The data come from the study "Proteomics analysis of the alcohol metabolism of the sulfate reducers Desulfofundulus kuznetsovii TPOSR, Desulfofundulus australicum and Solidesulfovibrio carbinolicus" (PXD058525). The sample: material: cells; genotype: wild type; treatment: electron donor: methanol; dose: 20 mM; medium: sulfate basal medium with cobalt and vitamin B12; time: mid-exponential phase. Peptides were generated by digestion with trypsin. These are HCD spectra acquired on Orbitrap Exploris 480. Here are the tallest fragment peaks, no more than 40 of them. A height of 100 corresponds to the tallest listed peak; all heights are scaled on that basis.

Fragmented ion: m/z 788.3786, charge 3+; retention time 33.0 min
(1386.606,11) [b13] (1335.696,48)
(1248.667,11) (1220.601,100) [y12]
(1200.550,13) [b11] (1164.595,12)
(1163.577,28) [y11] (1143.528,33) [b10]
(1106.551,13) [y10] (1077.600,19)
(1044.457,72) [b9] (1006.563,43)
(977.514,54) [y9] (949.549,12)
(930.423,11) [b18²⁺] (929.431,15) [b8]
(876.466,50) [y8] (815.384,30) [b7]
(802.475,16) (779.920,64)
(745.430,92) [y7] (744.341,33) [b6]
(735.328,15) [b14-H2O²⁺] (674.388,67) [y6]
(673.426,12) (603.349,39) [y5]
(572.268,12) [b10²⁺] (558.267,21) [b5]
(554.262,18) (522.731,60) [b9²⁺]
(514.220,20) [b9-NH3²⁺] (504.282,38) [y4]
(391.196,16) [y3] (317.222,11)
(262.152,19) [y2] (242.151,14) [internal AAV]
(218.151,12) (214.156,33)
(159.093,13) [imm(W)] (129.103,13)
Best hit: TGRNEWANN(+0.98)VGGETMAAVIESR - 90%; or TGRNEWAN(+0.98)NVGGETMAAVIESR - 5%
PTMs: deamidation on N9 | Calculated mass: 2362.0972 Da | Matched intensity: 73% | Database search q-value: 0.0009 | Protein: Aldehyde ferredoxin oxidoreductase (C3Y92_00790, A0A4V0YQC8) | Precursor neutral mass: 2362.114 Da